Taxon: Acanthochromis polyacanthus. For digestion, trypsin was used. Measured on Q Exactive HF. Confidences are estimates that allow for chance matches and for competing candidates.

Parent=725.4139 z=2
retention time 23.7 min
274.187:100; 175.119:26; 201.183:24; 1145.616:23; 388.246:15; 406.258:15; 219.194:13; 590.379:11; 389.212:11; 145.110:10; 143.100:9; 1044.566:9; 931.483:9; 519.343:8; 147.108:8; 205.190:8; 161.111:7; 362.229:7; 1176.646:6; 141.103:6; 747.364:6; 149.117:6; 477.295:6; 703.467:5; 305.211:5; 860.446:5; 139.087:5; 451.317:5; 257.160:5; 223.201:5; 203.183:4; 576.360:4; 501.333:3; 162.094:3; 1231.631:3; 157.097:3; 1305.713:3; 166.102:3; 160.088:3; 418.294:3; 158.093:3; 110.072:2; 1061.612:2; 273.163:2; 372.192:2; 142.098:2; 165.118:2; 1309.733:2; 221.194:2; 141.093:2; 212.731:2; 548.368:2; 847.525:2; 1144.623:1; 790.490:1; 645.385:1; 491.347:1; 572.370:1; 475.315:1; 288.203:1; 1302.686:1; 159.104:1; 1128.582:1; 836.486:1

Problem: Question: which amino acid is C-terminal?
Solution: R (arginine).

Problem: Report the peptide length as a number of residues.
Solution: Length: 11 residues.

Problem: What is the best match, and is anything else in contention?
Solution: [+304.2054]-TIALSGVDDVR (firm, 99%)

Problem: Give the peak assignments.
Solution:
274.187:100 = y2+; 175.119:26 = y1+; 201.183:24 = ?; 1145.616:23 = ?; 388.246:15 = ?; 406.258:15 = b1+; 219.194:13 = ?; 590.379:11 = b3+; 389.212:11 = y3+; 145.110:10 = ?; 143.100:9 = ?; 1044.566:9 = y10+; 931.483:9 = y9+; 519.343:8 = b2+; 147.108:8 = ?; 205.190:8 = ?; 161.111:7 = ?; 362.229:7 = ?; 1176.646:6 = b9+; 141.103:6 = ?; 747.364:6 = y7+; 149.117:6 = ?; 477.295:6 = ?; 703.467:5 = b4+; 305.211:5 = tag ion; 860.446:5 = y8+; 139.087:5 = ?; 451.317:5 = ?; 257.160:5 = y2-NH3+; 223.201:5 = ?; 203.183:4 = ?; 576.360:4 = ?; 501.333:3 = b2-H2O+; 162.094:3 = ?; 1231.631:3 = ?; 157.097:3 = GV internal; 1305.713:3 = ?; 166.102:3 = ?; 160.088:3 = ?; 418.294:3 = ?; 158.093:3 = y1-NH3+; 110.072:2 = ?; 1061.612:2 = b8+; 273.163:2 = ?; 372.192:2 = y3-NH3+; 142.098:2 = ?; 165.118:2 = ?; 1309.733:2 = ?; 221.194:2 = ?; 141.093:2 = ?; 212.731:2 = ?; 548.368:2 = ?; 847.525:2 = b6+; 1144.623:1 = ?; 790.490:1 = b5+; 645.385:1 = ?; 491.347:1 = a2+; 572.370:1 = b3-H2O+; 475.315:1 = ?; 288.203:1 = ?; 1302.686:1 = ?; 159.104:1 = ?; 1128.582:1 = ?; 836.486:1 = ?

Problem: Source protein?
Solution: Mitochondrial import inner membrane translocase subunit TIM50 (A0A3Q1GIZ5), residues 308 to 318.

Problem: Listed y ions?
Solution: y1, y2, y3, y7, y8, y9 and y10.